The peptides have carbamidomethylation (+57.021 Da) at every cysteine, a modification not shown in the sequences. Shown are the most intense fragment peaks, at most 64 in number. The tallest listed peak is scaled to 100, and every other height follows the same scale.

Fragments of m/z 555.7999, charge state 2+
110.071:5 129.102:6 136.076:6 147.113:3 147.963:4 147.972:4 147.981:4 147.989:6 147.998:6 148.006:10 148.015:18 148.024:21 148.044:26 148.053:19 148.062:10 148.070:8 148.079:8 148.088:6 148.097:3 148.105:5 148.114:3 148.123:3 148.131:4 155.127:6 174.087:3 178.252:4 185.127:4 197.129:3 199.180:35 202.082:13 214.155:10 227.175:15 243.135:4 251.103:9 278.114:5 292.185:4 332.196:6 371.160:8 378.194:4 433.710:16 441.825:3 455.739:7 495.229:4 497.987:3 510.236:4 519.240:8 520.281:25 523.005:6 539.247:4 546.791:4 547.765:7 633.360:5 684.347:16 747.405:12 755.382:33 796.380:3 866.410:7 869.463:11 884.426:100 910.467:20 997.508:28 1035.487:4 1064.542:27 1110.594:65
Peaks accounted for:
m/z 185.13: y1 +R(+10)
m/z 332.20: y2 +F
m/z 684.35: y5 +QSH
m/z 755.38: y6 +A
m/z 378.19: y6 2+
m/z 884.43: y7 +E
m/z 997.51: y8 +L
m/z 227.18: b2 +LL
m/z 866.41: y7-H2O
m/z 433.71: y7-H2O 2+
m/z 199.18: a2
m/z 546.79: prec-H2O 2+
m/z 1110.59: prec
m/z 110.07: Imm-H
Proposed sequence: LLEAQSHFR(+10) (99%)
Formula: C43[13C]6H77N11[15N]4O14 | Calculated mass: 1109.5857 Da | Precursor mass error: -0.4 ppm | Share of listed intensity explained: 45% | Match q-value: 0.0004 | From protein: Spectrin alpha chain, non-erythrocytic 1 (SPTAN1, Q13813) | Protein positions: 2079-2087 | Taxon: Homo sapiens | Order taken from the database: Q5-H7

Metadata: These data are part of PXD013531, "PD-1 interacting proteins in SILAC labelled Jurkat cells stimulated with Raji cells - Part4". The sample was obtained from Homo sapiens. Experimental condition: strain: Jurkat T cells with heavy-labelled Raji B cells; material: PD-1-OST affinity-purified complexes from cell lysate; extract: Strep-Tactin affinity purification. The proteins had been digested by trypsin. The peptides were measured on Orbitrap Fusion Lumos. Note that fragments of known charge are reported as if singly charged.